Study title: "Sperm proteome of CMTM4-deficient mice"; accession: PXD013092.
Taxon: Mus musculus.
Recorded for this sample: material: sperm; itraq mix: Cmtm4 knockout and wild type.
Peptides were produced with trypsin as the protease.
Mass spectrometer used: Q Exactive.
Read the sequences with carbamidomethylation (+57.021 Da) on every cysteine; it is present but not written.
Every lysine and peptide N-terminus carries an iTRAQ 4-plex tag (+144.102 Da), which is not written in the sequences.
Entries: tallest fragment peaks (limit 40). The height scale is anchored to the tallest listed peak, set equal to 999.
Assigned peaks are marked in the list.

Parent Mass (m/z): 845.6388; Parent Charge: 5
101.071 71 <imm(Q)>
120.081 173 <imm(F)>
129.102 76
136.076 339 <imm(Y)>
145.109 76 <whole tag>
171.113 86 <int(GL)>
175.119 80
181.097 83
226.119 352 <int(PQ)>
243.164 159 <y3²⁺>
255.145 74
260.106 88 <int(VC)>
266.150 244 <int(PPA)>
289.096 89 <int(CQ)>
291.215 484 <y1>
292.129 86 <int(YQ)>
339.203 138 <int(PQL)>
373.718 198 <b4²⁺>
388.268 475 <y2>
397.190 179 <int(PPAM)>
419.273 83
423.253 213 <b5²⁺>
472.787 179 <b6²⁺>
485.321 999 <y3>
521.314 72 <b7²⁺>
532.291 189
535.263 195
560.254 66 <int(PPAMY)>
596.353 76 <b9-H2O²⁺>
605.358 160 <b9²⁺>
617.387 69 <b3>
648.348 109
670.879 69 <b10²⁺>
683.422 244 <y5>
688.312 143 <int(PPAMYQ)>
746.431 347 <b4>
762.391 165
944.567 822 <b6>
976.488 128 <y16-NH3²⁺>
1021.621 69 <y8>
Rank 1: KAEEVVPPAMYQFSQYVCQQTGLEMPQLPTPPK
Match confidence: 90%
Other contenders: none
Mods: only the fixed ones
Chemical formula: C182[13C]9H299N44[15N]3O54S3
Matched intensity: 87%
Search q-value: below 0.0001
Protein: MICOS complex subunit MIC13 (Micos13, Q8R404)
Residues whose order the peaks leave open: K1-E3, P8-A9, Y11-M25, P26-L28, P29-T30